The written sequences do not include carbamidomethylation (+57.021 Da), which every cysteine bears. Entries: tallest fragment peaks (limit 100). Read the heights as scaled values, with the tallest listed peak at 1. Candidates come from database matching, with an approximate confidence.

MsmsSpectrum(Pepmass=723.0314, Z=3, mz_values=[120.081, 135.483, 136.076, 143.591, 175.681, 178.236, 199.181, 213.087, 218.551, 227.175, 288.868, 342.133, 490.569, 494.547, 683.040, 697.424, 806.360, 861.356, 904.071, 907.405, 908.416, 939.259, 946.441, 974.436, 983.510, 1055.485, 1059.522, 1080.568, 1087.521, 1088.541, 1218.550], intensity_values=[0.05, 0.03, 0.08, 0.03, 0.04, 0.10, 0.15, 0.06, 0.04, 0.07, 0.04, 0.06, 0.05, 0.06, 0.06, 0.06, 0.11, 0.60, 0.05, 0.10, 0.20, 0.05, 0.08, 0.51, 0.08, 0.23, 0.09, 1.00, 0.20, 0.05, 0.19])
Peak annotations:
* 697.42 = y7
* 983.51 = y11
* 1080.57 = y12 +P
* 861.36 = b8
* 974.44 = b9 +L
* 1087.52 = b10 +L
* 946.44 = a9
* 1059.52 = a10
* 199.18 = int LL-CO
* 227.18 = int LL
Call: RCEDASAALLPGDGGPPAITAK - uncertain, 60%
Neutral mass: 2166.072 Da

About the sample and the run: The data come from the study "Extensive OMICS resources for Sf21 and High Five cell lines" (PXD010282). Organisms in this study: Spodoptera frugiperda and Trichoplusia ni. Sample conditions: strain: High Five; material: cells; extract: tryptic peptides, high pH reversed-phase prefractionated; method: MaxQuant Andromeda peak list, HCD FTMS. Proteolysis: trypsin. Fragment m/z values are singly charged equivalents where a charge could be assigned, and as recorded otherwise.